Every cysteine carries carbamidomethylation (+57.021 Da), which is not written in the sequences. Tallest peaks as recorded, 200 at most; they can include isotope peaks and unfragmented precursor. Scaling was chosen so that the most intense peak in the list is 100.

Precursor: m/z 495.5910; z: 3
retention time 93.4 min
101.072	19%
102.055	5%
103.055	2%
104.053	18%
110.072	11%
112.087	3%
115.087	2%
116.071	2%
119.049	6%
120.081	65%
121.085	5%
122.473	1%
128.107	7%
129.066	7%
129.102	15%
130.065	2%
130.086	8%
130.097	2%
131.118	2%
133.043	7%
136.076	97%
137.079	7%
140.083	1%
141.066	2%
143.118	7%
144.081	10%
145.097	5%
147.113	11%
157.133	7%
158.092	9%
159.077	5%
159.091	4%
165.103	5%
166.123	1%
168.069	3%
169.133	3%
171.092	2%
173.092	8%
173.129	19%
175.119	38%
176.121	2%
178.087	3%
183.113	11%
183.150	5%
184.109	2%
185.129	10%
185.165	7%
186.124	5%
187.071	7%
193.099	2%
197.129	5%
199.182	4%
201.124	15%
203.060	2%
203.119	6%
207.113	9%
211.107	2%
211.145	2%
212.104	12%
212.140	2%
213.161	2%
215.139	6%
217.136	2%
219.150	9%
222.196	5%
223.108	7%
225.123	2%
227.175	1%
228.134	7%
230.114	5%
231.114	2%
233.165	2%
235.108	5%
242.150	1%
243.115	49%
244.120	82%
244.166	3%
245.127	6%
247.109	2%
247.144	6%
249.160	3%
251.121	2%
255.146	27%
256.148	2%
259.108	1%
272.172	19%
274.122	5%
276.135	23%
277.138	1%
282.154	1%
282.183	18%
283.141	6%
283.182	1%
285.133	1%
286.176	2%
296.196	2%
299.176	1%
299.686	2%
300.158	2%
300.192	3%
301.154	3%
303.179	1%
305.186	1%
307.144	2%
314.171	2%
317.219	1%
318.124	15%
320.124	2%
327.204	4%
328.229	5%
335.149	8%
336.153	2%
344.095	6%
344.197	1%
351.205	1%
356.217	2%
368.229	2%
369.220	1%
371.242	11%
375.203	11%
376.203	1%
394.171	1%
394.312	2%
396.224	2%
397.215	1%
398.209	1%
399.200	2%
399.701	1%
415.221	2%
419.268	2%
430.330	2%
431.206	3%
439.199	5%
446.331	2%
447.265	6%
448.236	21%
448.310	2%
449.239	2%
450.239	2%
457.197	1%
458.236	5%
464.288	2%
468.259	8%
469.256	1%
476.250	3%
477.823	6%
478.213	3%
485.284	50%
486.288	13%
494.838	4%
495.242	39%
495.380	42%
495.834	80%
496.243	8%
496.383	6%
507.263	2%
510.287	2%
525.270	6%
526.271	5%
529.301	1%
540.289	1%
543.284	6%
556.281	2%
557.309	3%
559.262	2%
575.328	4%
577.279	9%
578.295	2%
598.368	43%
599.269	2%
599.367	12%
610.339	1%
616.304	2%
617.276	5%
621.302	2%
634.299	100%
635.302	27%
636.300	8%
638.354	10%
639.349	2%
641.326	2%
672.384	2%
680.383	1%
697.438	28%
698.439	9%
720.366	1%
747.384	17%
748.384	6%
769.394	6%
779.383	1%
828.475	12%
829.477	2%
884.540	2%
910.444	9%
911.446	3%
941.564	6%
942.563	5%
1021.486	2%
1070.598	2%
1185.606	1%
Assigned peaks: 175.119 y1, 335.149 y2, 448.236 y3, 577.279 y4, 634.299 y5, 747.384 y6, 910.444 y7, 201.124 b2, 300.192 b3, 447.265 b4, 575.328 b5, 158.092 y1-NH3, 318.124 y2-NH3, 431.206 y3-NH3, 559.262 y4-H2O, 617.276 y5-NH3, 1021.486 y8-NH3, 183.113 b2-H2O, 282.183 b3-H2O, 557.309 b5-H2O, 720.366 b6-H2O, 173.129 a2, 419.268 a4, 300.158 int. IGE, 375.203 int. VFQ, 439.199 int. FQY, 476.250 int. TVFQ, 101.072 Q immonium, 102.055 E immonium, 112.087 R-NH3 immonium, 120.081 F immonium, 133.043 C(cam) immonium, 136.076 Y immonium, 121.085 F immonium isotope, 137.079 Y immonium isotope, 176.121 y1 isotope, 336.153 y2 isotope, 376.203 int. VFQ isotope, 449.239 y3 isotope, 635.302 y5 isotope, 636.300 y5 2nd isotope, 748.384 y6 isotope, 911.446 y7 isotope
Ranked matches:
#1 VTVFQYIGELCR | 0.99
Modifications: only the fixed ones | Elemental formula: C67H105N17O19S | Calculated mass: 1483.7493 Da | Share of listed intensity explained: 36% | Order not shown by the fragments: V1-T2
Apparently also in the isolation window: GATALELMVLNVPR (3+), giving 129.066 b2, 230.114 b3, 272.172 y2, 301.154 b4, 371.242 y3, 485.284 y4, 598.368 y5, 697.438 y6, 828.475 y7, 941.564 y8

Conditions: Sample: Homo sapiens. Conditions of this sample: material: liver tissue; method: LC-MS/MS, Q Exactive HF. Peptides were generated by digestion with trypsin. Fragmentation was carried out by HCD.